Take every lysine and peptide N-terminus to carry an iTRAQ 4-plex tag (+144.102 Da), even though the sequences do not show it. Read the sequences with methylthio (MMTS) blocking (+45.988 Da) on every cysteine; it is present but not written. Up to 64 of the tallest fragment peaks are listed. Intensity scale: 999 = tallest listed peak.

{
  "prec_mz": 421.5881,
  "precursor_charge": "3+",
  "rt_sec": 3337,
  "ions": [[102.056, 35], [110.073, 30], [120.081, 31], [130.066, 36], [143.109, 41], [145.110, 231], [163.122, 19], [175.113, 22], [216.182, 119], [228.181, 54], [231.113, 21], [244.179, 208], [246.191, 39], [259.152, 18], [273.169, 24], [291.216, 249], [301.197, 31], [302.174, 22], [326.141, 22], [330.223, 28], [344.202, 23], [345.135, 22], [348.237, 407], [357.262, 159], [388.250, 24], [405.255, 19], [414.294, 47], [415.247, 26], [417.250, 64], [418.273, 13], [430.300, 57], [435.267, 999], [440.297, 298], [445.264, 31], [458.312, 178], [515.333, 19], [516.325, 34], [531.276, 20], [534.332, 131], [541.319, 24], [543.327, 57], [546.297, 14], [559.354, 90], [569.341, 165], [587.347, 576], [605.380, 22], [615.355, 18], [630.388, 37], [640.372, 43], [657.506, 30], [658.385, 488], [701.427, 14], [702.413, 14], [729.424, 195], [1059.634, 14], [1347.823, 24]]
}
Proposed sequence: VLTEAAVSGK
Estimated confidence: secure
Molecular formula: C50[13C]6H99N13[15N]2O17
Precursor mass error: -4.8 ppm
Cleavages seen: 9 of 9
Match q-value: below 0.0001
Order taken from the database: none
Peaks accounted for: 102.056 is immonium E | 145.110 is tag ion | 216.182 is a1 | 244.179 is b1 | 291.216 is y1 | 330.223 is y2-H2O | 348.237 is y2 | 357.262 is b2 | 417.250 is y3-H2O | 435.267 is y3 | 440.297 is b3-H2O | 458.312 is b3 | 516.325 is y4-H2O | 534.332 is y4 | 559.354 is a4 | 569.341 is b4-H2O | 587.347 is b4 | 605.380 is y5 | 640.372 is b5-H2O | 658.385 is b5 | 701.427 is a6 | 729.424 is b6

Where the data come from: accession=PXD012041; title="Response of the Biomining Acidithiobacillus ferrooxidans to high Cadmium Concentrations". The sample comes from Acidithiobacillus ferrooxidans ATCC 53993. Sample details: strain: ATCC 53993; material: cells; itraq mix: control (114), adapted to 100 mM CdSO4 (115), 60 min shock in 75 mM CdSO4 (116). The proteins had been digested by trypsin. These spectra were measured on TripleTOF 5600.